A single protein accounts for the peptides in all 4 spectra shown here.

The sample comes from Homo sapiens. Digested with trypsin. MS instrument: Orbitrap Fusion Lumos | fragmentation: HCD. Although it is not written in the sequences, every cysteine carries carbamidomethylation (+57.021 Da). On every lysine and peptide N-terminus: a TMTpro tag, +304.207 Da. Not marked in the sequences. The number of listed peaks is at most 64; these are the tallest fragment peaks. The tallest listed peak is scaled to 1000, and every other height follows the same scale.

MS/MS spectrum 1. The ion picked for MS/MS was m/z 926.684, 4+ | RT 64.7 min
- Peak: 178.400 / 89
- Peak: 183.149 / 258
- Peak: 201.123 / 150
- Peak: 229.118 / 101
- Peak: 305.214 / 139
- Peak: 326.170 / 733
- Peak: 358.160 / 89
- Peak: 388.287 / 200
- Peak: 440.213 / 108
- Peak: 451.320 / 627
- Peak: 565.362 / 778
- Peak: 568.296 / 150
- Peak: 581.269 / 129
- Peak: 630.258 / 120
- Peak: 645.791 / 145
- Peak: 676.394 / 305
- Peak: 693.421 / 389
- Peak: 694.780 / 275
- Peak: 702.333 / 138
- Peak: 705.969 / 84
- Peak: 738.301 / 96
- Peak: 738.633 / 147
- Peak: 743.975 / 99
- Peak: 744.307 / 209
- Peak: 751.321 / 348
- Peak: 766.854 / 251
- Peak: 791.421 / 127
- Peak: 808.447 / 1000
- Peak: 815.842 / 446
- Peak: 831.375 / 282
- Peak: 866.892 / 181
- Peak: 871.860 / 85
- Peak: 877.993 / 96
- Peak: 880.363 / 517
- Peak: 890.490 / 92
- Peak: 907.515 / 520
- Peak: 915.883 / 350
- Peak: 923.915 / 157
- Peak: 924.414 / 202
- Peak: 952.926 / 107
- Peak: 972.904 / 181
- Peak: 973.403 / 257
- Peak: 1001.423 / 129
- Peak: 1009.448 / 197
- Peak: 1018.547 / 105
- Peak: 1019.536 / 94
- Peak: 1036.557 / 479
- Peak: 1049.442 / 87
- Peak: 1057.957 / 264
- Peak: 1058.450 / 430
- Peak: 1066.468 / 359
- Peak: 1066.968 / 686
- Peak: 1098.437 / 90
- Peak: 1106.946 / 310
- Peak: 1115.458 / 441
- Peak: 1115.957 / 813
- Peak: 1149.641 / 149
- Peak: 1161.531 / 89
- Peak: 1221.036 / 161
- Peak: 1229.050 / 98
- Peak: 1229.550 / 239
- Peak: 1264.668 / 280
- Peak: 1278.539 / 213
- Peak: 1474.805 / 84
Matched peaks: y1 +K 451.320, y2 +N 565.362, y3 +Q 693.421, y4 +D 808.447, y5 +V 907.515, y6 +E 1036.557, y7 +I 1149.641, y8 +D 1264.668, y10 +PI 1474.805, b7²⁺ 630.258, b8²⁺ +E 694.780, b9²⁺ +L 751.321, b10²⁺ +E 815.842, b11²⁺ +E 880.363, b12²⁺ +A 915.883, b13²⁺ +N 972.904, b14²⁺ +G 1001.423, b16²⁺ +NN 1115.458, y3-NH3 676.394, y4-NH3 791.421, y5-NH3 890.490, y6-H2O 1018.547, y6-NH3 1019.536, b7-H3PO4 1161.531, b7-H3PO4²⁺ 581.269, b8-H3PO4²⁺ 645.791, b9-H3PO4²⁺ 702.333, b10-H3PO4²⁺ 766.854, b11-H3PO4²⁺ 831.375, b12-H3PO4²⁺ 866.892, b13-H3PO4²⁺ 923.915, b15-H3PO4²⁺ 1009.448, b16-H3PO4²⁺ 1066.468, b16-NH3²⁺ 1106.946, b19-H3PO4²⁺ 1229.050, internal ID-CO 201.123, internal ID 229.118, internal PID 326.170, internal DEL 358.160, internal NPID 440.213, internal PIDIE 568.296, intact tag 305.214, b13-H3PO4²⁺ 13C 924.414, b13²⁺ 13C 973.403, b16-H3PO4²⁺ 13C 1066.968, b16²⁺ 13C 1115.957, b19-H3PO4²⁺ 13C 1229.550
Match: EREES(ph)EDELEEANGNNPIDIEVDQNK
Chance of being right: 0.98
Close rivals: none

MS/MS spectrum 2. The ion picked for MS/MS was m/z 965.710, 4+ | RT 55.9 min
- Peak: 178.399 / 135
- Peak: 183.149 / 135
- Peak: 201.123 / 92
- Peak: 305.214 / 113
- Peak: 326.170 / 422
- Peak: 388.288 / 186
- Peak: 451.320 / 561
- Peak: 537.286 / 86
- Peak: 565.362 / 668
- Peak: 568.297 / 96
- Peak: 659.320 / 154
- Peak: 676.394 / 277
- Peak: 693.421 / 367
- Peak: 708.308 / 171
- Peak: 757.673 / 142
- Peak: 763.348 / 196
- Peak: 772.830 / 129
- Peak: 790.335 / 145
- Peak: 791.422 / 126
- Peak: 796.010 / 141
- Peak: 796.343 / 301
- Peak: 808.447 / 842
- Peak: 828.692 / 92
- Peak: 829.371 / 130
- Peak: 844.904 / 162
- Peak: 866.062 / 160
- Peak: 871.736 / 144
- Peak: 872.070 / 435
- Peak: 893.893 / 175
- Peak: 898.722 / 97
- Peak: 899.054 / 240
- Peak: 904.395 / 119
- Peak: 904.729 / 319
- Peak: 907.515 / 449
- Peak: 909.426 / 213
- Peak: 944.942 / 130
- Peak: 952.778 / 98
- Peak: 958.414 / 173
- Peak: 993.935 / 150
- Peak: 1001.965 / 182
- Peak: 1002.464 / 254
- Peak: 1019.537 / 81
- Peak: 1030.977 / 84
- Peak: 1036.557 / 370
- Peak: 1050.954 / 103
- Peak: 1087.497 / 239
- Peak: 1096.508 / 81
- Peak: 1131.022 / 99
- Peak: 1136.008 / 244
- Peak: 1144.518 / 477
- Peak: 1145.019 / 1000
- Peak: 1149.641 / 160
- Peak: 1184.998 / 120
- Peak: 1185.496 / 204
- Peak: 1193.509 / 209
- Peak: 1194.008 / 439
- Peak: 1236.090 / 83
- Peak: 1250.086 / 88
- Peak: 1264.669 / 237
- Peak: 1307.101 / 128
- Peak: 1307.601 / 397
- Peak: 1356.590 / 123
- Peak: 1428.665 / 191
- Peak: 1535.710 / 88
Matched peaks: y1 +K 451.320, y2 +N 565.362, y3 +Q 693.421, y4 +D 808.447, y5 +V 907.515, y6 +E 1036.557, y7 +I 1149.641, y8 +D 1264.669, b8²⁺ 708.308, b9²⁺ +E 772.830, b10²⁺ +L 829.371, b11²⁺ +E 893.893, b12²⁺ +E 958.414, b13²⁺ +A 993.935, b14²⁺ +N 1050.954, b17²⁺ +GNN 1193.509, b17³⁺ 796.010, b20³⁺ +PID 904.395, y3-NH3 676.394, y4-NH3 791.422, y6-NH3 1019.537, b6-H3PO4²⁺ 537.286, b8-H3PO4²⁺ 659.320, b11-H3PO4²⁺ 844.904, b12-H3PO4²⁺ 909.426, b13-H3PO4²⁺ 944.942, b14-H3PO4²⁺ 1001.965, b16-H3PO4²⁺ 1087.497, b17-H3PO4²⁺ 1144.518, b17-NH3²⁺ 1184.998, b20-H3PO4²⁺ 1307.101, internal PID 326.170, internal PIDIE 568.297, intact tag 305.214, b17³⁺ 13C 796.343, b20³⁺ 13C 904.729, b14-H3PO4²⁺ 13C 1002.464, b17-H3PO4²⁺ 13C 1145.019, b17-NH3²⁺ 13C 1185.496, b17²⁺ 13C 1194.008
Match: REREES(ph)EDELEEANGNNPIDIEVDQNK
Chance of being right: 0.99
Close rivals: none

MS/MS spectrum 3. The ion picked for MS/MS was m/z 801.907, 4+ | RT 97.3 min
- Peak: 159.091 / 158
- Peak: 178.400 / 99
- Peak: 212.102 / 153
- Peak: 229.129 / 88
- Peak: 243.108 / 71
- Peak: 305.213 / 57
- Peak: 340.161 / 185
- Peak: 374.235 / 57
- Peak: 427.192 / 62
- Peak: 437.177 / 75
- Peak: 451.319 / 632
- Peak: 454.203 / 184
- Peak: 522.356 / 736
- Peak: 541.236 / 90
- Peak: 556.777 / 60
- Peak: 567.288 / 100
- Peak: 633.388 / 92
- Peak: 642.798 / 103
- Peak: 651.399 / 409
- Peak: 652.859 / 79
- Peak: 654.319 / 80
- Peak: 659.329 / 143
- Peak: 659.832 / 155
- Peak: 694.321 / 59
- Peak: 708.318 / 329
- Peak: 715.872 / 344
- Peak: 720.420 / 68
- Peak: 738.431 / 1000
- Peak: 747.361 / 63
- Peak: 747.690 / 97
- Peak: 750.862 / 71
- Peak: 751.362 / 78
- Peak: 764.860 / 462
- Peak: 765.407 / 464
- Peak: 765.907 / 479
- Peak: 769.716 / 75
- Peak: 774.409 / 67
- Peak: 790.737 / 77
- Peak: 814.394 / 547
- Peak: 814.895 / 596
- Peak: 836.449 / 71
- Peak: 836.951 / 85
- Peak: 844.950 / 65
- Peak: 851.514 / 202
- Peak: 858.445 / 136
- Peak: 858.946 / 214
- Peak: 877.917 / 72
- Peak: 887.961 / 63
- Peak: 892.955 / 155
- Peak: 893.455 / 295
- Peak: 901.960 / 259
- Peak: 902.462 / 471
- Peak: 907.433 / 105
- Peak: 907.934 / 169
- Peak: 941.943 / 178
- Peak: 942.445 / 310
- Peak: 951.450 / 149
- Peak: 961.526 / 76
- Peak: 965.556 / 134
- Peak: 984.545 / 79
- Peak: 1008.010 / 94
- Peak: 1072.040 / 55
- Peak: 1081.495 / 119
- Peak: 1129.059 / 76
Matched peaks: y1 +K 451.319, y2 +A 522.356, y3 +E 651.399, y4 +S 738.431, y5 +L 851.514, y6 +N 965.556, y9²⁺ +PNQ 652.859, b8²⁺ 642.798, b9²⁺ +M 708.318, b10²⁺ +L 764.860, b11²⁺ +V 814.394, b12²⁺ +W 907.433, y3-H2O 633.388, y4-H2O 720.420, b5-H3PO4 902.462, b9-H3PO4²⁺ 659.329, b10-H3PO4²⁺ 715.872, b11-H3PO4²⁺ 765.407, b12-H3PO4²⁺ 858.445, b13-H3PO4²⁺ 901.960, b13-H2O²⁺ 941.943, b13-NH3²⁺ 942.445, internal PN 212.102, internal NQ 243.108, internal PNQ 340.161, internal SPNQ 427.192, internal PNQN 454.203, internal PNQNL 567.288, internal PNQNLS 654.319, Imm-W 159.091, intact tag 305.213, b9-H3PO4²⁺ 13C 659.832, b11-H3PO4²⁺ 13C 765.907, b11²⁺ 13C 814.895, b12-H3PO4²⁺ 13C 858.946, b12²⁺ 13C 907.934
Match: S(ph)QERDNLGMLVWSPNQNLSEAK
Chance of being right: 0.99
Close rivals: none

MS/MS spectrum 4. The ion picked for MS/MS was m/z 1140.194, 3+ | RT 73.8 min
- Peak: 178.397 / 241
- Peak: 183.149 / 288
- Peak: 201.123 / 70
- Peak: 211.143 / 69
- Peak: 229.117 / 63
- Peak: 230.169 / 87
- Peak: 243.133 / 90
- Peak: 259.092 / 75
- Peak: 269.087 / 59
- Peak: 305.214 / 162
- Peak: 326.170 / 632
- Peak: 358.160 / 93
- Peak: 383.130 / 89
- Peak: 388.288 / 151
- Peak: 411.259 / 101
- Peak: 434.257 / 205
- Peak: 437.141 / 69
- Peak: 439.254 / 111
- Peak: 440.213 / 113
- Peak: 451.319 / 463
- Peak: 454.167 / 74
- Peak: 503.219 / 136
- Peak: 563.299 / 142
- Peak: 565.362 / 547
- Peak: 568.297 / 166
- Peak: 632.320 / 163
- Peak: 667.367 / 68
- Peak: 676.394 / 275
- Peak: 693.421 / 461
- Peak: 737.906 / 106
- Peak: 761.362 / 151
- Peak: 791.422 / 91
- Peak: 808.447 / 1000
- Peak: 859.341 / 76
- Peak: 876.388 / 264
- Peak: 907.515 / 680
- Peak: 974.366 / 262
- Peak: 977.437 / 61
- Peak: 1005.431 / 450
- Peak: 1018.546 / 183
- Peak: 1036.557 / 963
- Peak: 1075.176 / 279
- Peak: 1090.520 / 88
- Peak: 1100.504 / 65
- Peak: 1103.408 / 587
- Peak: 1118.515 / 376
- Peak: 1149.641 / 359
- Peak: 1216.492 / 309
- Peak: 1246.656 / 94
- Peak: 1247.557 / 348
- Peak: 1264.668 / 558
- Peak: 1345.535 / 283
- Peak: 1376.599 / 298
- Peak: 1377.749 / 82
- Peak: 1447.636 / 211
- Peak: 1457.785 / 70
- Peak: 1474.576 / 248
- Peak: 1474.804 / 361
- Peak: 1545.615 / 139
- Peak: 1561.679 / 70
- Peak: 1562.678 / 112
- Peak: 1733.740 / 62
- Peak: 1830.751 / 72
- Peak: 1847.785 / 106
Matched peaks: y1 +K 451.319, y2 +N 565.362, y3 +Q 693.421, y4 +D 808.447, y5 +V 907.515, y6 +E 1036.557, y7 +I 1149.641, y8 +D 1264.668, y9 +I 1377.749, y10 +P 1474.804, y10²⁺ 737.906, b1 +E 434.257, b2 +E 563.299, b4 +S(ph)E 859.341, b5 +D 974.366, b6 +E 1103.408, b7 +L 1216.492, b8 +E 1345.535, b9 +E 1474.576, b10 +A 1545.615, y3-NH3 676.394, y4-NH3 791.422, y6-H2O 1018.546, y8-H2O 1246.656, y10-NH3 1457.785, b3-H3PO4 632.320, b4-H3PO4 761.362, b5-H3PO4 876.388, b6-H3PO4 1005.431, b7-H3PO4 1118.515, b8-H3PO4 1247.557, b9-H3PO4 1376.599, b10-H3PO4 1447.636, b11-H3PO4 1561.679, internal PI-CO 183.149, internal ID-CO 201.123, internal PI 211.143, internal ID 229.117, internal EL 243.133, internal EE 259.092, internal PID 326.170, internal DEL 358.160, internal PIDI 439.254, internal NPID 440.213, internal PIDIE 568.297, internal PIDIEV 667.367, intact tag 305.214, b11-H3PO4 13C 1562.678
Match: EES(ph)EDELEEANGNNPIDIEVDQNK
Chance of being right: 0.99
Close rivals: none

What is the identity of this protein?
REST corepressor 1 (RCOR1, Q9UKL0).

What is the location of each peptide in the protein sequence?
SQERDNLGMLVWSPNQNLSEAK (127-148), REREESEDELEEANGNNPIDIEVDQNK (255-281), EREESEDELEEANGNNPIDIEVDQNK (256-281), EESEDELEEANGNNPIDIEVDQNK (258-281).

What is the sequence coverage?
49 of the 485 residues, or 10%.